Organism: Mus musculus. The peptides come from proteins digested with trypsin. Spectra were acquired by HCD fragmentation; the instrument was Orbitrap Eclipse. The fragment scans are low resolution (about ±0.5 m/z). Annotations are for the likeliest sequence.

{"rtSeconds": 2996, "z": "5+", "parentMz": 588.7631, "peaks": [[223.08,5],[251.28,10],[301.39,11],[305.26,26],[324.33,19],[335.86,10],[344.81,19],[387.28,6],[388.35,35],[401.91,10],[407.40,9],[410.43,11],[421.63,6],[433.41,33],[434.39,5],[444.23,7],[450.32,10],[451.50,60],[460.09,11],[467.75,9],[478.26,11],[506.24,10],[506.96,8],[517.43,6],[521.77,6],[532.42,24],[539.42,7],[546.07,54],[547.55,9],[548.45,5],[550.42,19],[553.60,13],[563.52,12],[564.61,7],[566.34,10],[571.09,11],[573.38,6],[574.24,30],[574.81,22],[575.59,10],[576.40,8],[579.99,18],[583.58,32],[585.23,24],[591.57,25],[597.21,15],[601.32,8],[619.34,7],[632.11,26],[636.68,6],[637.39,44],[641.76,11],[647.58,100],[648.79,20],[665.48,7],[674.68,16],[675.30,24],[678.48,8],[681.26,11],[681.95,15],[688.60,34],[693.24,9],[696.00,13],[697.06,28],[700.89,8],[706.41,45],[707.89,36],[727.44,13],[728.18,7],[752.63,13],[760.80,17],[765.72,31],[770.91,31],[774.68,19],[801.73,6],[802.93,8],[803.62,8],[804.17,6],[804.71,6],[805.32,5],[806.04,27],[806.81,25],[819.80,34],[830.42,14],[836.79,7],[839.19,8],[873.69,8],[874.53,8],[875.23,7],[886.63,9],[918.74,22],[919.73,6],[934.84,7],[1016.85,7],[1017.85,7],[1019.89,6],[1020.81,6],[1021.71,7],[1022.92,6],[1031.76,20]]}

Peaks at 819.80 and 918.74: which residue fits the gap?
The residue matching the gap of 98.94 is valine (V), residue mass 99.07.

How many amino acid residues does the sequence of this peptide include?
18 residues long.

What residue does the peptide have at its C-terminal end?
K (lysine).

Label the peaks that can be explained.
b1	433.41
y1	451.50
b2	532.42
y2	550.42
b13(3+)	583.58
a3 or y10(3+)	591.57
y5(2+)	597.21
y11(3+)	637.39
b9(2+)	641.76
y3	647.58
b4-18	688.60
b4 or b10(2+)	706.41
y13(3+)	707.89
y4	760.80
b11(2+)	770.91
b12(2+)	806.04
b5	819.80
y9(2+)	830.42
y10(2+)	886.63
b6	918.74
b6 iso1	919.73
b7	1031.76

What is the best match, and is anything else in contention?
1. (tmtpro)-QVSSLVLHIEEAHK(tmtpro)LPVK(tmtpro) (secure)